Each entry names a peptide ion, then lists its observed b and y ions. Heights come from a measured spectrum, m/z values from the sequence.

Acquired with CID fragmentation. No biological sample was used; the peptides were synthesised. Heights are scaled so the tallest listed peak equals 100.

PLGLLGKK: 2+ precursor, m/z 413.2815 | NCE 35
[147.1128,7] [y1]; [211.1441,22] [b2]; [268.1656,6] [b3]; [275.2078,1] [y2];
[308.2130,1] [y6^2+]; [332.2292,8] [y3]; [340.2287,1] [b7^2+]; [364.7551,2] [y7^2+];
[381.2496,10] [b4]; [445.3133,13] [y4]; [494.3337,9] [b5]; [551.3552,4] [b6];
[558.3973,3] [y5]; [615.4188,100] [y6]; [679.4501,19] [b7]; [728.5029,18] [y7]

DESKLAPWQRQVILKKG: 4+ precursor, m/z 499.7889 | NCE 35
[186.8040,2] [y5^3+]; [204.1343,5] [y2]; [219.8268,1] [y6^3+]; [223.1603,1] [y4^2+];
[245.0768,9] [b2]; [262.5130,1] [y7^3+]; [279.7023,2] [y5^2+]; [287.1476,1] [b5^2+];
[314.5467,1] [y8^3+]; [322.6661,3] [b6^2+]; [329.2365,2] [y6^2+]; [332.1089,4] [b3];
[332.2292,4] [y3]; [357.2328,2] [y9^3+]; [371.1925,3] [b7^2+]; [393.2658,1] [y7^2+];
[419.2593,1] [y10^3+]; [445.3133,17] [y4]; [447.2299,4] [b11^3+]; [451.6102,77] [y11^3+];
[460.2038,2] [b4]; [464.2322,3] [b8^2+]; [471.3164,22] [y8^2+]; [475.2892,11] [y12^3+];
[480.2528,15] [b12^3+]; [512.9839,6] [y13^3+]; [528.2615,1] [b9^2+]; [535.3456,27] [y9^2+];
[555.6422,9] [b14^3+]; [555.6823,9] [y14^3+]; [558.3973,9] [y5]; [573.2878,5] [b5];
[584.6929,100] [y15^3+]; [598.3405,2] [b15^3+]; [606.3120,1] [b10^2+]; [627.7072,5] [y16^3+];
[628.3853,18] [y10^2+]; [644.3250,12] [b6]; [657.4658,2] [y6]; [670.3413,11] [b11^2+];
[676.9117,47] [y11^2+]; [712.4302,6] [y12^2+]; [719.8755,18] [b12^2+]; [741.3777,2] [b7];
[768.9723,16] [y13^2+]; [776.4175,3] [b13^2+]; [785.5244,1] [y7]; [832.9596,1] [b14^2+];
[833.0198,1] [y14^2+]; [927.4570,1] [b8]; [941.6255,1] [y8]; [1055.5156,1] [b9];
[1069.6841,1] [y9]; [1551.8278,1] [b13]

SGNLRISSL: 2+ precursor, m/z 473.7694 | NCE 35
[132.1019,1] [y1]; [145.0608,3] [b2]; [219.1339,67] [y2]; [259.1037,13] [b3];
[264.6481,1] [b5^2+]; [288.1792,8] [y5^2+]; [306.1660,15] [y3]; [321.1901,1] [b6^2+];
[364.7061,3] [b7^2+]; [372.1878,14] [b4]; [401.7427,25] [y7^2+]; [408.2221,29] [b8^2+];
[419.2500,17] [y4]; [430.2534,9] [y8^2+]; [528.2889,33] [b5]; [575.3511,47] [y5];
[641.3729,47] [b6]; [688.4352,22] [y6]; [728.4050,100] [b7]; [802.4781,12] [y7];
[815.4370,33] [b8]; [859.4996,1] [y8]

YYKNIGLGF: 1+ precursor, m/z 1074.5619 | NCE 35
[393.2133,2] [y4]; [455.2289,4] [b3]; [506.2973,5] [y5]; [569.2719,24] [b4];
[620.3402,15] [y6]; [682.3559,47] [b5]; [739.3774,19] [b6]; [748.4352,22] [y7];
[852.4614,100] [b7]; [909.4828,44] [b8]; [911.4985,3] [y8]

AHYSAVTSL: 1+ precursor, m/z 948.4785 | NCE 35
[320.1816,1] [y3]; [372.1666,13] [b3]; [419.2500,1] [y4]; [459.1987,6] [b4];
[490.2871,1] [y5]; [530.2358,23] [b5]; [577.3192,1] [y6]; [629.3042,100] [b6];
[730.3519,47] [b7]; [740.3825,9] [y7]; [817.3839,69] [b8]; [877.4414,1] [y8]

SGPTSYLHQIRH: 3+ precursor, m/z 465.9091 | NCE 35
[145.0608,5] [b2]; [156.0768,2] [y1]; [242.1135,1] [b3]; [277.1639,2] [y4^2+];
[312.1779,1] [y2]; [343.1612,3] [b4]; [345.6934,3] [y5^2+]; [402.2354,12] [y6^2+];
[422.2034,2] [b8^2+]; [425.2619,4] [y3]; [430.1932,3] [b5]; [483.7670,32] [y7^2+];
[486.2327,1] [b9^2+]; [527.2831,49] [y8^2+]; [553.3205,4] [y4]; [577.8069,28] [y9^2+];
[593.2566,1] [b6]; [620.8253,8] [b11^2+]; [626.3333,100] [y10^2+]; [654.8440,11] [y11^2+];
[690.3794,1] [y5]; [706.3406,1] [b7]; [803.4635,1] [y6]; [843.3995,1] [b8];
[1053.5588,1] [y8]; [1154.6066,1] [y9]